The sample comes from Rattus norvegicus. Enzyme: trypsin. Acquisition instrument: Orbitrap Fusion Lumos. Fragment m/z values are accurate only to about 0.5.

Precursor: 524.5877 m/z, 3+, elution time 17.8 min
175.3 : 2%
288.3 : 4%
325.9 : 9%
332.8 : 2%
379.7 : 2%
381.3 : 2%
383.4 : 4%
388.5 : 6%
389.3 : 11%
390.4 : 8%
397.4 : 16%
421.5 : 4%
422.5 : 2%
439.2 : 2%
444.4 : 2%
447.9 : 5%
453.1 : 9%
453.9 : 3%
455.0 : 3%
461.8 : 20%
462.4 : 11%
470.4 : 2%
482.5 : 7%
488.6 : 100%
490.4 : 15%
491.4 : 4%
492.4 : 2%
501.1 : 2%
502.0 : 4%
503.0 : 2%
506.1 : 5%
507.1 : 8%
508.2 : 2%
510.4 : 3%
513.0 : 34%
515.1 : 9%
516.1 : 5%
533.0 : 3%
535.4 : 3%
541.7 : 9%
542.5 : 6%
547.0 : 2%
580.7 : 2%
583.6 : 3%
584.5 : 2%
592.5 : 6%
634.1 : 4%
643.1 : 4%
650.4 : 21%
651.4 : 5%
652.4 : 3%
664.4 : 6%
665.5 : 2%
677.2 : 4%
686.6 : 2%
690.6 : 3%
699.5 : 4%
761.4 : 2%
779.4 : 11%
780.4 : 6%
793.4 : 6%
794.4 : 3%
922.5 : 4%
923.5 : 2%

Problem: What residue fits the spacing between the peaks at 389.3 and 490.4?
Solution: The residue matching the gap of 101.1 is threonine (T), residue mass 101.0.

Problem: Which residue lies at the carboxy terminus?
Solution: The residue is arginine (R).

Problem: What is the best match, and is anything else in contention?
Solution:
1. LHAVNEEEC[+57.0215]TTLR (almost certain, 99%)

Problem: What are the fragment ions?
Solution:
y2 288.3
y5++ 325.9
b6++ 332.8
y3 389.3
b7++ 397.4
b4 421.5
b8-H2O++ or b8-NH3++ 453.1
b8++ 461.8
y4 490.4
y4 isotope 491.4
b5 535.4
b9++ 541.7
b10++ 592.5
y5 650.4
y5 isotope 651.4
b6 664.4
b6 isotope 665.5
b12++ 699.5
y6 779.4
y6 isotope 780.4
b7 793.4
b7 isotope 794.4
b8 922.5
b8 isotope 923.5